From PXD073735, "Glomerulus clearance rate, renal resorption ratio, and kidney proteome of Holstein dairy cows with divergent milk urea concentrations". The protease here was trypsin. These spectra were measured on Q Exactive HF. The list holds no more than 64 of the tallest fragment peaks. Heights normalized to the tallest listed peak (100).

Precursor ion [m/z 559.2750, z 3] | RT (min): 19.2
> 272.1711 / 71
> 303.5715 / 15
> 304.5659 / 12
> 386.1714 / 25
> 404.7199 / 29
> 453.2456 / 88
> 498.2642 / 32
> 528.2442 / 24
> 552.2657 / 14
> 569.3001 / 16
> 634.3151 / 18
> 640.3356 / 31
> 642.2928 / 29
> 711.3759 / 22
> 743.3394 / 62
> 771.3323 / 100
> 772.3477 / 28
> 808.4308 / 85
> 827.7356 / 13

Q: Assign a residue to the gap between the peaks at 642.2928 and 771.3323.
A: Peak-to-peak difference 129.0395; matches glutamate (E), residue mass 129.0426.

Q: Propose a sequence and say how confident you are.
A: RGAGGENEPPAAAPEPR, almost certain

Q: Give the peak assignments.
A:
m/z 771.3323: b(8)
m/z 453.2456: y(9)++
m/z 808.4308: y(8)
m/z 272.1711: y(2)
m/z 743.3394: a(8)
m/z 498.2642: y(4)
m/z 640.3356: y(6)
m/z 404.7199: y(8)++
m/z 642.2928: b(7)
m/z 386.1714: b(8)++
m/z 528.2442: b(6)
m/z 711.3759: y(7)
m/z 569.3001: y(5)